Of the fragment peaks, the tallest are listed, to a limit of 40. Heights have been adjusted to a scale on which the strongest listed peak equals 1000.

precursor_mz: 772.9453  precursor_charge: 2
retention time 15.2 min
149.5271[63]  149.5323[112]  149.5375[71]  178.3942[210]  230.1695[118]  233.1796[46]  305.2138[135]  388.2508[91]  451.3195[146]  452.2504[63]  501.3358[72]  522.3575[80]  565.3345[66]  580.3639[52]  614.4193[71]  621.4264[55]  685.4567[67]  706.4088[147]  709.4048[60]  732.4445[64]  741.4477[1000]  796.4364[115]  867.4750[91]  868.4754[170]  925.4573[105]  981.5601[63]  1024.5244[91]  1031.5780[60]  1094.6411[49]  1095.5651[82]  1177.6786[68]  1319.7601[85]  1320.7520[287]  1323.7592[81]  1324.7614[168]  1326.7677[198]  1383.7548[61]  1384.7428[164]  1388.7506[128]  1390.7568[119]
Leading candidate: (tmtpro)-M(ox)LIASEEK(tmtpro)
How sure: good, 90%
PTMs: a TMTpro tag on the N-terminus, oxidation on M1 and a TMTpro tag on K8 | Formula: C55[13C]14H119N11[15N]4O21S | From protein: Nucleoporin NUP116/NSP116 (NUP116, Q02630)
Peak assignments: 451.3195 [y1]; 580.3639 [y2]; 709.4048 [y3]; 796.4364 [y4]; 867.4750 [y5]; 452.2504 [b1]; 565.3345 [b2]; 501.3358 [b2-CH4SO]; 614.4193 [b3-CH4SO]; 685.4567 [b4-CH4SO]; 305.2138 [intact tag]

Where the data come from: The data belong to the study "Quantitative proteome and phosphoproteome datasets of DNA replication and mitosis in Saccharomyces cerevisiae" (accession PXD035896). The sample comes from Saccharomyces cerevisiae. The sample: strain: W303; material: cells; genotype: wild type; medium: YEPD (yeast extract, peptone, glucose); method: TMT isobaric labelling. The protein sample was treated with trypsin for digestion. How were the ions fragmented? By HCD.